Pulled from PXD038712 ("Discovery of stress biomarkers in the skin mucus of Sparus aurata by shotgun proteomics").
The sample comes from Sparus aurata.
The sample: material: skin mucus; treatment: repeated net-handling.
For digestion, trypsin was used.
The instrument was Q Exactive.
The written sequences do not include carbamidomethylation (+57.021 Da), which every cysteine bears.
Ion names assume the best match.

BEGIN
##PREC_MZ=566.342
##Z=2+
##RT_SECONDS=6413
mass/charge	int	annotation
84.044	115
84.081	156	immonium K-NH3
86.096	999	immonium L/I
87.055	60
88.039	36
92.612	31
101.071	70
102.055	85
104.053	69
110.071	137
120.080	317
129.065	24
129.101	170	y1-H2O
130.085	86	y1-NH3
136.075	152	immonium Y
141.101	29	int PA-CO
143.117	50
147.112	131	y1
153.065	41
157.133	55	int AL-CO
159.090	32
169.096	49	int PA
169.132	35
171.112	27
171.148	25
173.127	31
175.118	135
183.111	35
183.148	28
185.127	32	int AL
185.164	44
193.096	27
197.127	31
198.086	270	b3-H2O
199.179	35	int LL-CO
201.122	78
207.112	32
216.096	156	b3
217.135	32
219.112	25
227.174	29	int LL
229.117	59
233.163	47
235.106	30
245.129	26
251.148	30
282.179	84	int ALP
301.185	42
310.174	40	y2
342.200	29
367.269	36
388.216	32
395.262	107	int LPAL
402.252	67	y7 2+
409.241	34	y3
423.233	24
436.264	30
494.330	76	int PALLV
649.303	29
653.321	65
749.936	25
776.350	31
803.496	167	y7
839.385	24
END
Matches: {"GSALPALLVYK": 0.99}
PTMs: none
Chemical formula: C54H90N12O14
Monoisotopic mass: 1130.6699 Da
Share of listed intensity explained: 57%
Backbone bonds with an ion: 5 of 10